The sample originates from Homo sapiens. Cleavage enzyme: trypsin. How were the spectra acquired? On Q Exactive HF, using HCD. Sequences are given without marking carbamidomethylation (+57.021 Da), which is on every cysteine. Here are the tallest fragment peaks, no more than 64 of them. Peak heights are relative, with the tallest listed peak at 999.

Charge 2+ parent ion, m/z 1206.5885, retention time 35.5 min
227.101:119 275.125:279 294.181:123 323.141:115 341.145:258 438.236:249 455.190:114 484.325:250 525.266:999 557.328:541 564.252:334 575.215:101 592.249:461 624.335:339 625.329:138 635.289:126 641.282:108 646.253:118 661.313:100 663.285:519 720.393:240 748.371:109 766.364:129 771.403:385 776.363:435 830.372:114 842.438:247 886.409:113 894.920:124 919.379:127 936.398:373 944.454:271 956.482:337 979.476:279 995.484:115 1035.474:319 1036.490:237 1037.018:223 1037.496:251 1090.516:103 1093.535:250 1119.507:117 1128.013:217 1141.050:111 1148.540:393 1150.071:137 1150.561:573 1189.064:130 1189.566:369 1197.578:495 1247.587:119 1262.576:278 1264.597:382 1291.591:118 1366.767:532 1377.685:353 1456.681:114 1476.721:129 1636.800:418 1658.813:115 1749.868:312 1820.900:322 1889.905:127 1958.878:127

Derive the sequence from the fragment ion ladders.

Precursor record: m/z 1206.5885 | charge 2+ | neutral mass 2411.162 Da.

y series from the C-terminal end, starting value H2O + H+ (19.018):
y2 294.181: +275.163 = a gap that may be F + K (this step gives no order)
y4 438.236: +144.055 = a gap that may be G + S (this step gives no order)
y5 525.266: +87.030 = S
y6 624.335: +99.069 = V
y7 771.403: +147.068 = F
y8 842.438: +71.035 = A
y9 956.482: +114.044 = N
y10 1093.535: +137.053 = H
y11 1150.561: +57.026 = G
y12 1264.597: +114.036 = N
y13 1377.685: +113.088 = L/I
y15 1636.800: +259.115 = a gap that may be C(+57.02) + V, or M + Q (this step gives no order)
y16 1749.868: +113.068 = L/I
y17 1820.900: +71.032 = A
From: last y ion; to: whole peptide (MH+); difference: 591.27 = an unresolved gap

Reading the b ions from the N-terminus, with a proton (1.007) as the start:
b? 341.145: +340.138 = an unresolved gap
b? 455.190: +114.045 = N
b? 592.249: +137.059 = H
b? 663.285: +71.036 = A
b? 776.363: +113.078 = L/I
b? 936.398: +160.035 = C(+57.02)
b? 1035.474: +99.076 = V
b? 1148.540: +113.066 = L/I
b? 1262.576: +114.036 = N

Combined: [340.138]NHALCVLNGHNAFVS[144.055][275.163]. These steps give only the mass of each gap. I and L are not distinguished.

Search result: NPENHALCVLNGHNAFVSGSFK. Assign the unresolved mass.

340.138 Da is NPE, whose residues add up to 340.138.
144.055 Da is GS, whose residues add up to 144.053.
275.163 Da is FK, whose residues add up to 275.163.
Its calculated mass is 2411.144 Da, and the precursor gives 2411.162.

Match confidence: fairly high, 90%
Fragment ions:
- 294.181: y2 +FK
- 438.236: y4 +GS
- 525.266: y5 +S
- 624.335: y6 +V
- 771.403: y7 +F
- 842.438: y8 +A
- 956.482: y9 +N
- 1093.535: y10 +H
- 1150.561: y11 +G
- 1264.597: y12 +N
- 1377.685: y13 +L
- 1636.800: y15 +CV
- 1749.868: y16 +L
- 1820.900: y17 +A
- 979.476: y18^2 +H
- 1036.490: y19^2 +N
- 341.145: b3 +NPE
- 455.190: b4 +N
- 592.249: b5 +H
- 663.285: b6 +A
- 776.363: b7 +L
- 936.398: b8 +C
- 1035.474: b9 +V
- 1148.540: b10 +L
- 1262.576: b11 +N
- 1456.681: b13 +GH
- 894.920: b16^2 +NAF
- 944.454: b17^2 +V
- 1247.587: y12-17
- 1141.050: y21-17^2
- 323.141: b3-18
- 575.215: b5-17
- 646.253: b6-17
- 919.379: b8-17
- 886.409: b16-17^2
- 564.252: a5
- 635.289: a6
- 748.371: a7
- 1197.578: parent-18^2
- 227.101: int. PE